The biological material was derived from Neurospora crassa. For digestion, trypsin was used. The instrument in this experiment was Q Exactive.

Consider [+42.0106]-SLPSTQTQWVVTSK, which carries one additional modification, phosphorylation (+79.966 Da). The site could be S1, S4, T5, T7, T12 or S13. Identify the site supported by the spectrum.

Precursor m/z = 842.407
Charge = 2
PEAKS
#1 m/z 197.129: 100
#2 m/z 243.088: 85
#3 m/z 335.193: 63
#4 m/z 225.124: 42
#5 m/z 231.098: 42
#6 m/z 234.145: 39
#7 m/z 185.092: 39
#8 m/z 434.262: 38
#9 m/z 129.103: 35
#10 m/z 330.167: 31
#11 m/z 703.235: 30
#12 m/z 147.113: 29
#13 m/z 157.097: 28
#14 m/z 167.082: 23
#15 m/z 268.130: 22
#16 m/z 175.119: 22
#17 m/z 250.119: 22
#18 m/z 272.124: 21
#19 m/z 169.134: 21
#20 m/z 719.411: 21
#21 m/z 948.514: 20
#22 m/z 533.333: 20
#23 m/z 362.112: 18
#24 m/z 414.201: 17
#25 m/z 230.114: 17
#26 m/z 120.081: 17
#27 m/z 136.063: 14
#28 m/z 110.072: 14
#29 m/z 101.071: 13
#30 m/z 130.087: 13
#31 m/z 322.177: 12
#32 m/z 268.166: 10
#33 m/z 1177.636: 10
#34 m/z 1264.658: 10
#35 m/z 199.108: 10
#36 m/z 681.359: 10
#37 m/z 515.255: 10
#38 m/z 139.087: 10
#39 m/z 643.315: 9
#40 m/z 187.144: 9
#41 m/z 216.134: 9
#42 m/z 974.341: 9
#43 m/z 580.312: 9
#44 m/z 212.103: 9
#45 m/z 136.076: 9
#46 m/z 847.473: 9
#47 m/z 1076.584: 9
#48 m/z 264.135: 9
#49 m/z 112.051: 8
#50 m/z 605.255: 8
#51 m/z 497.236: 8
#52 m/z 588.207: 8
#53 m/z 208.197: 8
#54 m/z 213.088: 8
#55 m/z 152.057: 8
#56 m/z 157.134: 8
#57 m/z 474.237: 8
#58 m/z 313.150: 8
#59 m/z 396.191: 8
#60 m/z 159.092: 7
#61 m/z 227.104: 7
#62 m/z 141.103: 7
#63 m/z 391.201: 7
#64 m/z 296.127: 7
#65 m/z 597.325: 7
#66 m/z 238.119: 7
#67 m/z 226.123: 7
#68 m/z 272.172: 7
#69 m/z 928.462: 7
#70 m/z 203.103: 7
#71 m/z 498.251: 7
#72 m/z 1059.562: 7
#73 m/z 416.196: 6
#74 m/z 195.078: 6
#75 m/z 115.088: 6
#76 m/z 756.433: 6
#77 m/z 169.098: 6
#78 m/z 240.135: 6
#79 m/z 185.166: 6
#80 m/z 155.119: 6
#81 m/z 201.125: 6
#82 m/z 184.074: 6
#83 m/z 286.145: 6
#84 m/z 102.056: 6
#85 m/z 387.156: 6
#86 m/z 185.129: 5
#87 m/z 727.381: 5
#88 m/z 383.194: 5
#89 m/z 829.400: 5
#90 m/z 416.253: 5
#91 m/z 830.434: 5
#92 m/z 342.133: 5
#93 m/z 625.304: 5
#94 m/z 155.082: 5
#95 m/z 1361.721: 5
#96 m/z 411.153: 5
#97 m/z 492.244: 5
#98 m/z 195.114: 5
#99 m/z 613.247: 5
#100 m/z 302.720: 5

The position is S1, as in [+42.0106]-S[+79.9663]LPSTQTQWVVTSK. The ions y12++ at 681.359, y11 at 1264.658 and y12 at 1361.721 fit S1 and not S4. The signal assigned to y12++ at 681.359, y10 at 1177.636 and y11 at 1264.658 is compatible with S1 and not with T5. y8 at 948.514, y10 at 1177.636 and y11 at 1264.658 will fit S1 but will not fit T7.

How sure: very strong
Identified fragments: Q immonium at 101.071, y1-H2O at 129.103, y1-NH3 at 130.087, y1 at 147.113, W immonium at 159.092, y2-H2O at 216.134, b2-H3PO4 at 225.124, y2 at 234.145, b3-H3PO4 at 322.177, y3 at 335.193, int. PSTQ at 414.201, int. TQW at 416.196, y4-H2O at 416.253, y4 at 434.262, y5 at 533.333, y10-H2O++ at 580.312, y12++ at 681.359, y6 at 719.411, y7-NH3 at 830.434, y7 at 847.473, y8 at 948.514, y9-NH3 at 1059.562, y9 at 1076.584, y10 at 1177.636, y11 at 1264.658, y12 at 1361.721